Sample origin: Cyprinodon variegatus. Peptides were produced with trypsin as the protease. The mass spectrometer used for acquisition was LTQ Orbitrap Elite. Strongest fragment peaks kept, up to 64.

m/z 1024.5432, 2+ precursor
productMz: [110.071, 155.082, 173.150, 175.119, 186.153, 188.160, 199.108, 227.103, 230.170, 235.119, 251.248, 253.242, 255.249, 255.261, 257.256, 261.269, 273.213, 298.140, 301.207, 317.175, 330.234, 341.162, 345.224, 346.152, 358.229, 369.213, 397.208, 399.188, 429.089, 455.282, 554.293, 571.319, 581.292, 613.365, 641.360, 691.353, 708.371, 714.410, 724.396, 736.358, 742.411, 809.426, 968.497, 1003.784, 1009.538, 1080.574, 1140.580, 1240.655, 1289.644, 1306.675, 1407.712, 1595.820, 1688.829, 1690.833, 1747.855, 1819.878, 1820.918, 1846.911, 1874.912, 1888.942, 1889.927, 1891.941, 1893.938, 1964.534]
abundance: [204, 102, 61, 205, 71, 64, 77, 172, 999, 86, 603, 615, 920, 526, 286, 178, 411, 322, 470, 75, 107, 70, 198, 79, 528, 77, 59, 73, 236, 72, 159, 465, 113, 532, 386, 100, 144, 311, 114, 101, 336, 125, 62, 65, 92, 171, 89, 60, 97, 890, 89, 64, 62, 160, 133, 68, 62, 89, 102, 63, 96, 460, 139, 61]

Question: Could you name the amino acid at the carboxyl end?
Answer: That is arginine (R).

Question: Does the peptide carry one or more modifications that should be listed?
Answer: Yes. On the peptide: a TMT 6/10/11-plex tag on the N-terminus.

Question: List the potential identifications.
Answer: (tmt)-AGPWTPEATVTHPEAVR - 0.99

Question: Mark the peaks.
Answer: 110.071 is imm. H, 155.082 is int GP, 175.119 is y1, 199.108 is int TP, 227.103 is int PE, 230.170 is whole tag, 235.119 is int HP, 273.213 is a1, 298.140 is int PEA, 301.207 is b1, 330.234 is a2, 341.162 is int GPW, 345.224 is y3, 358.229 is b2, 397.208 is int PEAV, 399.188 is int TPEA, 455.282 is b3, 554.293 is y5-NH3, 571.319 is y5, 613.365 is a4, 641.360 is b4, 691.353 is y6-NH3, 708.371 is y6, 714.410 is a5, 724.396 is b5-H2O, 742.411 is b5, 809.426 is y7, 968.497 is b7, 1009.538 is y9, 1080.574 is y10, 1140.580 is b9, 1289.644 is y12-NH3, 1306.675 is y12, 1407.712 is y13, 1690.833 is y15, 1747.855 is y16

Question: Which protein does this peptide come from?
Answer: Betaine--homocysteine S-methyltransferase 1-like (A0A3Q2CUE2), residues 41 to 57; number of other genes with the same peptide: 2.

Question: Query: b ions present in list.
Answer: b1, b2, b3, b4, b5, b7 and b9.